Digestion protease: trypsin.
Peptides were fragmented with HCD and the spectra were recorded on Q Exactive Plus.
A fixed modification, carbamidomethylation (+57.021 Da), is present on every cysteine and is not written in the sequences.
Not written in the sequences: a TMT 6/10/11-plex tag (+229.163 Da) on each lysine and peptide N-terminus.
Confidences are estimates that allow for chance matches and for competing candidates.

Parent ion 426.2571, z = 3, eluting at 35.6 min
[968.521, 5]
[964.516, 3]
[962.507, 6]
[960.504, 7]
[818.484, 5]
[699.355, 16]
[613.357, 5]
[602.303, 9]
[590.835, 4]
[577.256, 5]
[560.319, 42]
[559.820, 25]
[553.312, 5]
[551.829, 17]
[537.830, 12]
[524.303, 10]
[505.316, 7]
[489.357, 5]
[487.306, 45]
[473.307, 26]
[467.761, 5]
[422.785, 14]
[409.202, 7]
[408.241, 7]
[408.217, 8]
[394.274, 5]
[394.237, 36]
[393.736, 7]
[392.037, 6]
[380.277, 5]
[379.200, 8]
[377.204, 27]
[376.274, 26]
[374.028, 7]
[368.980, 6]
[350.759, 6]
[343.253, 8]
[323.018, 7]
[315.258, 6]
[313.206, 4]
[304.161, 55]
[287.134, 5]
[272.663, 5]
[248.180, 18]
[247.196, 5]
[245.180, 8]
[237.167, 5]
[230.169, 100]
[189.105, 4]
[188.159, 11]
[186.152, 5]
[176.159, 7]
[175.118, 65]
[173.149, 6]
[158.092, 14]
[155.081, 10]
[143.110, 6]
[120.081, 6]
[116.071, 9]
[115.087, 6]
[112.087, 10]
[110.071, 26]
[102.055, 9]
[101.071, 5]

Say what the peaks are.
175.12 -> y1; 304.16 -> y2; 577.26 -> y5; 467.76 -> y6++; 343.25 -> b1; 350.76 -> b2++; 394.27 -> b3++; 422.79 -> b4++; 487.31 -> b5++; 551.83 -> b6++; 158.09 -> y1-NH3; 287.13 -> y2-NH3; 315.26 -> a1; 102.06 -> imm(E); 112.09 -> imm(R-NH3); 230.17 -> tag ion

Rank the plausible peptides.
  LKSGEER, probability 0.99

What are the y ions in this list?
y1, y2, y5 and y6.